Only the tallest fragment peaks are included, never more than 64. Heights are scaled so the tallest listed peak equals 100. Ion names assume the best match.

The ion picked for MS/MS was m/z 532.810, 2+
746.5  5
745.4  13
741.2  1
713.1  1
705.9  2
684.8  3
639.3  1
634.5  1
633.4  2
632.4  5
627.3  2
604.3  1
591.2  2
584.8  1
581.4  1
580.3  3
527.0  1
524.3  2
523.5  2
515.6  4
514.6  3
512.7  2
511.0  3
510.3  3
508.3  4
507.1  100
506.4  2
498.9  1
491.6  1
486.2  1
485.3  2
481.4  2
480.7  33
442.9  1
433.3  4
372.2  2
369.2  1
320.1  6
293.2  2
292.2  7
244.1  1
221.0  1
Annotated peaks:
- a2, 292.2
- b2, 320.1
- y3, 372.2
- b3, 433.3
- b4, 580.3
- b4+i, 581.4
- y5, 632.4
- y5+i, 633.4
- y6, 745.4
- y6+i, 746.5
Top hit: [+57.0215]-VYLFLQPK [fair, 70%]
Neutral mass: 1063.605 Da

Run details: The protease used was trypsin. Tandem mass spectra were obtained by CID. Fragment masses are of low resolution, good to about 0.5 m/z.